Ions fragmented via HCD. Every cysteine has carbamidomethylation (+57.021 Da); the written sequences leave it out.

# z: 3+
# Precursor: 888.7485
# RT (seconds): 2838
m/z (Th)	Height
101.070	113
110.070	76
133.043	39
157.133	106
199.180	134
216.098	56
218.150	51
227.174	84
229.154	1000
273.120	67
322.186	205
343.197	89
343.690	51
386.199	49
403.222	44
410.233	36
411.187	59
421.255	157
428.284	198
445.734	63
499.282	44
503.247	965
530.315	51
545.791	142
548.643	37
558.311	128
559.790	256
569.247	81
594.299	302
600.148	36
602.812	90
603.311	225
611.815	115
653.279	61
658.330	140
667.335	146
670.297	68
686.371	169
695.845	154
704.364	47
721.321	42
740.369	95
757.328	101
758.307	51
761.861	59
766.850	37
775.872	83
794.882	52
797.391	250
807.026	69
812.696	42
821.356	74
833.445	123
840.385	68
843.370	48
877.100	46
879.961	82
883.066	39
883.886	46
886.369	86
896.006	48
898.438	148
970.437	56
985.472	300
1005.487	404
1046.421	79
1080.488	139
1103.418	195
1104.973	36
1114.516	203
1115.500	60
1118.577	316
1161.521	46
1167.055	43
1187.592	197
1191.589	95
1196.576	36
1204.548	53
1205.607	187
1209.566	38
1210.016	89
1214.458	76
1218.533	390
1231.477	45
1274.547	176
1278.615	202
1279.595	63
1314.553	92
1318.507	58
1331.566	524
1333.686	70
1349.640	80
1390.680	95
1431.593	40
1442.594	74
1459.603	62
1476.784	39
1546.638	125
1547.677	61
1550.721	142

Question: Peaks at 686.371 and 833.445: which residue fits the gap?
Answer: It works out to 147.074, which fits phenylalanine (F) (residue mass 147.068).

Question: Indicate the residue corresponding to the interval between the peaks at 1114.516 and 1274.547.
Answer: gap=160.031; residue=cysteine (C) with carbamidomethylation; residue mass=160.031

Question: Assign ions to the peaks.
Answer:
- 229.154: y2
- 343.197: y3
- 740.369: y6
- 797.391: y7
- 898.438: y8
- 985.472: y9
- 1114.516: y10
- 1274.547: y11
- 1331.566: y12
- 1546.638: y14
- 322.186: b3
- 421.255: b4
- 558.311: b5
- 686.371: b6
- 343.690: b6^2
- 833.445: b7
- 445.734: b8^2
- 1005.487: b9
- 503.247: b9^2
- 1118.577: b10
- 559.790: b10^2
- 1205.607: b11
- 603.311: b11^2
- 667.335: b12^2
- 1390.680: b13
- 695.845: b13^2
- 1550.721: b14
- 840.385: b15^2
- 883.886: b16^2
- 1161.521: b21^2
- 1218.533: b22^2
- 1314.553: y12-NH3
- 1442.594: y13-NH3
- 1187.592: b11-H2O
- 594.299: b11-H2O^2
- 658.330: b12-H2O^2
- 766.850: b14-H2O^2
- 1210.016: b22-NH3^2
- 157.133: a2
- 530.315: a5
- 883.066: parent-NH3^3
- 216.098: internal-SQ
- 273.120: internal-SQG
- 101.070: Imm-Q
- 110.070: Imm-H
- 133.043: Imm-C(cam)

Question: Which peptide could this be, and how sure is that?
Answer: AIHVHQFGDLSQGCESTGPHYNPL
Certainty: very strong, 99%
Alternatives: none in contention